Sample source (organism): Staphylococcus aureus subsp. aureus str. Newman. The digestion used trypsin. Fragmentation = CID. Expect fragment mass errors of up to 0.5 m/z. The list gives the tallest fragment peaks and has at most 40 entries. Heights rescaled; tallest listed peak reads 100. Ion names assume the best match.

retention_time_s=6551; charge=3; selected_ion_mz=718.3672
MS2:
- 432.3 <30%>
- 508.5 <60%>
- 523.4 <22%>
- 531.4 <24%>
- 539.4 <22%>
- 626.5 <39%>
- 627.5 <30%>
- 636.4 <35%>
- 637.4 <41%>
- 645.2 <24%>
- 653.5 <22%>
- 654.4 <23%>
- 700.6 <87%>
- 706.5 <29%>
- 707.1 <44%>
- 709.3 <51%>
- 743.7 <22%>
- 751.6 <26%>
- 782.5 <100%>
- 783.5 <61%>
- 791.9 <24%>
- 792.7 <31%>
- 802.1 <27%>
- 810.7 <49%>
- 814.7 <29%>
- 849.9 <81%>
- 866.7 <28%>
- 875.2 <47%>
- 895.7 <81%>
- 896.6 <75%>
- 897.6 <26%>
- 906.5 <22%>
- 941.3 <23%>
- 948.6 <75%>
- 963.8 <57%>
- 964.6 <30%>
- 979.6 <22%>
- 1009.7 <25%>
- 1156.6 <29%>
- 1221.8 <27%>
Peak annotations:
ion	m/z
y_4	508.5
b_8 2+	523.4
y_5	637.4
a_5	653.5
y_6	751.6
y_13 2+	810.7
b_13-H2O 2+	814.7
y_7	866.7
y_14 2+	875.2
y_15 2+	948.6
y_8	979.6
b_9-H2O	1156.6
Assignment: EQFEFEK[+8.0142]VEIDNEPLIR[+10.0083]
Reliability: secure
PTMs: a heavy SILAC label on K7 and a heavy SILAC label on R17
Monoisotopic mass: 2152.0807 Da
Mass error: -0.4 ppm
Bond coverage: 9 of 16
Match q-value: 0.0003
Protein match: Uncharacterized protein (NWMN_0641, A0A0H3KEX5)
Residues: 240-256